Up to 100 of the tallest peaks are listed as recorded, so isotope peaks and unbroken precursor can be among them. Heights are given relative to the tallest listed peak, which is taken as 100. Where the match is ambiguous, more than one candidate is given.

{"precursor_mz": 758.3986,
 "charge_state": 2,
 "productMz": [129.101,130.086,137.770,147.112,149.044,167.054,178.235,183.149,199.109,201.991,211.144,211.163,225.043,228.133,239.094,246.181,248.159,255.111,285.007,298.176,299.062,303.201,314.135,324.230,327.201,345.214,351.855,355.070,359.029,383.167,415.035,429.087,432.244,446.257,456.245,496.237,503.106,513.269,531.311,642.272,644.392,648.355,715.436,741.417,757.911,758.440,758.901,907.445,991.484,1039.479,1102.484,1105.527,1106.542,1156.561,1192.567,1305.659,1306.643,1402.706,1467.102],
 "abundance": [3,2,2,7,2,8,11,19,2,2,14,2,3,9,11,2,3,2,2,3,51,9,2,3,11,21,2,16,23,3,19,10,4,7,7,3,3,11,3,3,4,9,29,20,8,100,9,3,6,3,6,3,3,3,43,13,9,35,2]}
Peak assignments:
| m/z | ion |
|---|---|
| 147.112 | y1 |
| 248.159 | y2 |
| 345.214 | y3 |
| 446.257 | y4 |
| 648.355 | y6 |
| 991.484 | y9 |
| 1105.527 | y10 |
| 1192.567 | y11 |
| 1305.659 | y12 |
| 1402.706 | y13 |
| 211.144 | b2 |
| 324.230 | b3 |
| 129.101 | y1-H2O |
| 130.086 | y1-NH3 |
| 327.201 | y3-H2O |
| 183.149 | a2 |
| 298.176 | internal-PLS |
| 642.272 | internal-PLSNDD |
Ranking:
1. IPLSNDDITTTPTK, near certain, 99%
Elemental formula: C65H110N16O25; Intensity explained: 33%; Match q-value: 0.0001; Order taken from the database: D6-I8

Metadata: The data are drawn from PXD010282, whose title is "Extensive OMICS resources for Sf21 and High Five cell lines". Species listed for the study: Spodoptera frugiperda and Trichoplusia ni. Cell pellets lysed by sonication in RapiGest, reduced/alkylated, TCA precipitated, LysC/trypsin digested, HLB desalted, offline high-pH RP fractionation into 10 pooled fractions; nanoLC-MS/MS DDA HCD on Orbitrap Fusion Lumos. The sample: strain: High Five; material: cells; extract: tryptic peptides, high pH reversed-phase prefractionated; method: MaxQuant Andromeda peak list, HCD FTMS. Digestion was done with trypsin. These are deconvoluted peaks, so an ion of higher charge, the precursor included, can appear at its 1+ m/z.